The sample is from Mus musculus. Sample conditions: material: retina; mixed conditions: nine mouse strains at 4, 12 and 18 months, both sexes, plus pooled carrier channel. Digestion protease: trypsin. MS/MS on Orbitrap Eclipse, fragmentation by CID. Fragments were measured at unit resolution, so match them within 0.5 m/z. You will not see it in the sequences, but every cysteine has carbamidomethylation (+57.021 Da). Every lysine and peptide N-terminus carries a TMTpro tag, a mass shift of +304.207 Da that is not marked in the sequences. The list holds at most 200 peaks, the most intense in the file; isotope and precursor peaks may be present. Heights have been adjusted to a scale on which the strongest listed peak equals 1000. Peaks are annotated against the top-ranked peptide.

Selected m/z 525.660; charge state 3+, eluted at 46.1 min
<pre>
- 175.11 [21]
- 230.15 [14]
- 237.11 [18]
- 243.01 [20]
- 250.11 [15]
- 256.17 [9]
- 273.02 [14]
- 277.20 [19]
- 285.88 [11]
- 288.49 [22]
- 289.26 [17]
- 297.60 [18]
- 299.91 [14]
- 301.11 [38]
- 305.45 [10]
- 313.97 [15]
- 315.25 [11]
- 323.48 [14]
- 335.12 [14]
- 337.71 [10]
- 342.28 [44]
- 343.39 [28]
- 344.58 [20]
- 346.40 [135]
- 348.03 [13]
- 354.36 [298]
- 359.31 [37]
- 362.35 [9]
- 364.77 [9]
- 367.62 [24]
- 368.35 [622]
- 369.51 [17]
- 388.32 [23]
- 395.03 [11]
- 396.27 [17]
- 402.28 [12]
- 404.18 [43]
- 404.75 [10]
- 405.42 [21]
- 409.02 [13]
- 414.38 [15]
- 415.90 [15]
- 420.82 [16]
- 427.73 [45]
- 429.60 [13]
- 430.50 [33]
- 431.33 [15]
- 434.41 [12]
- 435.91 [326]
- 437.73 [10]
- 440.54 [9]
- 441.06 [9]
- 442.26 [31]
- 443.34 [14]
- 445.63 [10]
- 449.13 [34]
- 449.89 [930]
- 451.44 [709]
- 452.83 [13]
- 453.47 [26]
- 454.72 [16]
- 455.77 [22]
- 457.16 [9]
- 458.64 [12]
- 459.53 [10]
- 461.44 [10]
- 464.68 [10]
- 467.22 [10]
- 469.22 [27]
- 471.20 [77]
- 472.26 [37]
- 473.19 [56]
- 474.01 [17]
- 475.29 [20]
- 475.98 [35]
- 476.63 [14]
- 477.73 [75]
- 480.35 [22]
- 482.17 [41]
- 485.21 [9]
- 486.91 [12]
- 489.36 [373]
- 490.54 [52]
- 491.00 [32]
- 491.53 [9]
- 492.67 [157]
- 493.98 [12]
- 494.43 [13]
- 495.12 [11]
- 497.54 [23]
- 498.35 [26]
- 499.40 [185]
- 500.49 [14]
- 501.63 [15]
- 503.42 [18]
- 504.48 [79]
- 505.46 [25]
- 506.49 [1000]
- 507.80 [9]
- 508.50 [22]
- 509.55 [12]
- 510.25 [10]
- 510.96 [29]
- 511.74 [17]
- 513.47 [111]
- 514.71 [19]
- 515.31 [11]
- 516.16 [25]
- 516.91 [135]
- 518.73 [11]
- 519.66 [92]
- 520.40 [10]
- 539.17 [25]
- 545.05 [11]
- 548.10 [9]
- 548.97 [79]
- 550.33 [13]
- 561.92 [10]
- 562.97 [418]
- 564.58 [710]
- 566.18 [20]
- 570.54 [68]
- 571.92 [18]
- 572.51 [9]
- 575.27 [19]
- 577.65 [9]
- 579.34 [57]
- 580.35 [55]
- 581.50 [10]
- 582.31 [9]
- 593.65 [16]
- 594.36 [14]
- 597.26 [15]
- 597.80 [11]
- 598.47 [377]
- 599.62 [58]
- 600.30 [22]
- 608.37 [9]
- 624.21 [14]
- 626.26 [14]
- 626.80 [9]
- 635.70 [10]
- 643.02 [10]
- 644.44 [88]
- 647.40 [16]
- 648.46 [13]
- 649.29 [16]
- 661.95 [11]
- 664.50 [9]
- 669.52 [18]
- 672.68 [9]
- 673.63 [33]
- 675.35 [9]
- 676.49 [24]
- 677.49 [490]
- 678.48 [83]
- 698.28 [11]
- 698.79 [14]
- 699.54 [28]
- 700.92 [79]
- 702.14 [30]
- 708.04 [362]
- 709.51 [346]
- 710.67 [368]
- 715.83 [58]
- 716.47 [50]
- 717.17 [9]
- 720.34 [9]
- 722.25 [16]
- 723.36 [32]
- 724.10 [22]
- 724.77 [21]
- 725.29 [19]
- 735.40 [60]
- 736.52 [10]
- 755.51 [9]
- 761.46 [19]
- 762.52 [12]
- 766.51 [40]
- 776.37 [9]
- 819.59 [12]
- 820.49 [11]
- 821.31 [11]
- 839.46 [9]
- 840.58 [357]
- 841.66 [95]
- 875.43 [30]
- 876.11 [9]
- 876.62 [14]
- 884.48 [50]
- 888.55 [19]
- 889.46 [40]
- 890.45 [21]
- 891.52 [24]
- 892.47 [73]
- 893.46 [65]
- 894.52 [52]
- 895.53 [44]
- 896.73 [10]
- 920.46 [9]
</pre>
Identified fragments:
b4^2	368.35
b5^2	449.89
y1	451.44
y5^2	489.36
b2	499.40
b2 M+1	500.49
b6^2	506.49
p-H2O^3	519.66
b7^2	562.97
y2	564.58
b3	598.47
b3 M+1	599.62
y3	677.49
y3 M+1	678.48
y4	840.58
y4 M+1	841.66
Candidates, best first:
1) GHVHYLIK, confident
Modifications: only the fixed ones; Theoretical neutral mass: 1573.9590 Da; Matched intensity: 52%; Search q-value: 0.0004; Order taken from the database: G1-H2